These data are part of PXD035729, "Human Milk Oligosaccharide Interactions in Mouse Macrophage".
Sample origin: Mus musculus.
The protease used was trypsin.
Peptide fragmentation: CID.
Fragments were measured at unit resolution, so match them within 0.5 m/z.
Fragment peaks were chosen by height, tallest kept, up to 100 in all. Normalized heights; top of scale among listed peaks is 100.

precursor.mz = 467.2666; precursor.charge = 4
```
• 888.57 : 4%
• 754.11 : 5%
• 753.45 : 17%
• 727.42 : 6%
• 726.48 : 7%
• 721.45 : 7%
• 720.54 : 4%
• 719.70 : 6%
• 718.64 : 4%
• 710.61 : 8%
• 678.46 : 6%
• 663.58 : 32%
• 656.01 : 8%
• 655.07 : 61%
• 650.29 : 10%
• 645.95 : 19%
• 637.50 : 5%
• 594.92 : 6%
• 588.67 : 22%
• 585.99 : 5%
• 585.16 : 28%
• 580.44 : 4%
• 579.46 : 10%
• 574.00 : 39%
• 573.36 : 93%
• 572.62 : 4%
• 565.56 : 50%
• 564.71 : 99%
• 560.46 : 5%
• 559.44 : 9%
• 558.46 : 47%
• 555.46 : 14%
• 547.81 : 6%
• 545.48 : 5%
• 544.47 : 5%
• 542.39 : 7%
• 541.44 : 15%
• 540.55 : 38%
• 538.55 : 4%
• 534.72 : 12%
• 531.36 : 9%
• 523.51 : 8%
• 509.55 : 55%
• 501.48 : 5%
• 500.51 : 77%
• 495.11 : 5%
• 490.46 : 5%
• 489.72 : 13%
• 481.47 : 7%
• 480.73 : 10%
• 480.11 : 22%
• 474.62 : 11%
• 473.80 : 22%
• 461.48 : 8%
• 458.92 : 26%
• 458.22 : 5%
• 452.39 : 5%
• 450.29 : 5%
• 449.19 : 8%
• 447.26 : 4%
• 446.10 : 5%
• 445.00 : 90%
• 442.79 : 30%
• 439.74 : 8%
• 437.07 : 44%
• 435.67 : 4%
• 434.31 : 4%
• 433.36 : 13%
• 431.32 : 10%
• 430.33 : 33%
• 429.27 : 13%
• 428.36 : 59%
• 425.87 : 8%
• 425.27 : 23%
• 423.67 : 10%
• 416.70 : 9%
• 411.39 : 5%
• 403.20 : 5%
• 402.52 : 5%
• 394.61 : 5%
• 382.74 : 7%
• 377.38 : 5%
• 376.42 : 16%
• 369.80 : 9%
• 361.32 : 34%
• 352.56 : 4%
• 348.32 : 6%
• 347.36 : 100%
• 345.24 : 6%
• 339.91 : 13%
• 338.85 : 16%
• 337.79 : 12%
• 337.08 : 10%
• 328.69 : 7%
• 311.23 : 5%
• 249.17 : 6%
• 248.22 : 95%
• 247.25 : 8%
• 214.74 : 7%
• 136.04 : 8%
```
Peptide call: [+229.1629]-LSQYQEPIHLPGVR - very high
Calculated mass: 1865.0362 Da
Precursor mass error: +0.6 ppm
Cleavages seen: 8 of 13
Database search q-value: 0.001
Source protein: Propionyl-CoA carboxylase alpha chain, mitochondrial (Pcca, Q91ZA3)
Location: 413-426
Peaks accounted for: 573.36 [y10++] | 445.00 [y8++] | 655.07 [y11++] | 428.36 [y4] | 509.55 [y9++] | 558.46 [b3] | 437.07 [y11+++] | 430.33 [b2] | 663.58 [b9++] | 429.27 [y4 M+1] | 431.32 [b2 M+1] | 559.44 [b3 M+1] | 136.04 [imm Y] | 721.45 [b4] | 678.46 [y6] | 888.57 [y8]